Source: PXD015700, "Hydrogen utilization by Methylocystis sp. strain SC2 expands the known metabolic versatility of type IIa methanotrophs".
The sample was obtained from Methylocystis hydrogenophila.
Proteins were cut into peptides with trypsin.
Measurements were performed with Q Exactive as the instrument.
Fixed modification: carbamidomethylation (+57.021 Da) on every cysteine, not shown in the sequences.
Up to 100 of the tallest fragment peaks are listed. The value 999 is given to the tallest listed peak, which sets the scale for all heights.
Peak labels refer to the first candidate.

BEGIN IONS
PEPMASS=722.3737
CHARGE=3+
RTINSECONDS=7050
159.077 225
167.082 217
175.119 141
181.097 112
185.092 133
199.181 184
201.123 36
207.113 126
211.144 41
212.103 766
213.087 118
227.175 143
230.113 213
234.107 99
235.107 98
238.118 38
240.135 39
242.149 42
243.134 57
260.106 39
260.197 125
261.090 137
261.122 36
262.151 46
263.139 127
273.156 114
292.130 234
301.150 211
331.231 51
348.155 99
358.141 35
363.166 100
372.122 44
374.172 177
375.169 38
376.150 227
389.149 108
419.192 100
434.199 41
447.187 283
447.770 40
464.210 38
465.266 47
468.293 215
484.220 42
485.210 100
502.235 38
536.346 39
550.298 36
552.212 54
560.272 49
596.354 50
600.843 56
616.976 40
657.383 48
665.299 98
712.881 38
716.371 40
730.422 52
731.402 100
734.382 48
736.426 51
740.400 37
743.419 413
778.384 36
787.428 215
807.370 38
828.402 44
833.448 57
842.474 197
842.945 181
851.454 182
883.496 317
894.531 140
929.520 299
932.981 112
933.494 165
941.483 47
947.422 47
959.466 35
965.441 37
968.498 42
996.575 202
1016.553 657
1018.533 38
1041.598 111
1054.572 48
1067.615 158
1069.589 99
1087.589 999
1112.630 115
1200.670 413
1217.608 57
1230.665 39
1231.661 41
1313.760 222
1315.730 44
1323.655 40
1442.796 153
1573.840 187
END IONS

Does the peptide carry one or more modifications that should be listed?
No, none.

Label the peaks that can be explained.
1087.589: y_10, 212.103: b_3-H2O, 1016.553: y_9, 743.419: y_6, 1200.670: y_11, 929.520: y_8, 292.130: int. YQ, 159.077: b_2, 1313.760: y_12, 468.293: y_4, 787.428: y_14 2+, 230.113: b_3, 301.150: b_4, 1573.840: y_14, 199.181: int. LL-CO, 851.454: y_15 2+, 842.945: y_15-NH3 2+, 374.172: int. MEL, 1442.796: y_13, 227.175: int. LL, 261.090: int. ME, 207.113: int. AY-CO, 260.197: y_2, 273.156: a_4, 932.981: y_16 2+, 389.149: int. QME, 363.166: int. AYQ, 1069.589: y_10-H2O, 235.107: int. AY, 243.134: int. EL, 600.843: y_11 2+, 552.212: int. YQME, 331.231: y_3, 596.354: y_5, 657.383: y_12 2+, 947.422: b_9-H2O, 465.266: y_8 2+, 968.498: y_17 2+, 716.371: precursor-H2O 3+, 260.106: int. QM, 464.210: b_5, 502.235: int. QMEL, 965.441: b_9

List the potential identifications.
{"GTAAYQMELLASSVFQHALK": "high, 99%"}

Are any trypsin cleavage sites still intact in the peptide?
Missed sites: 0.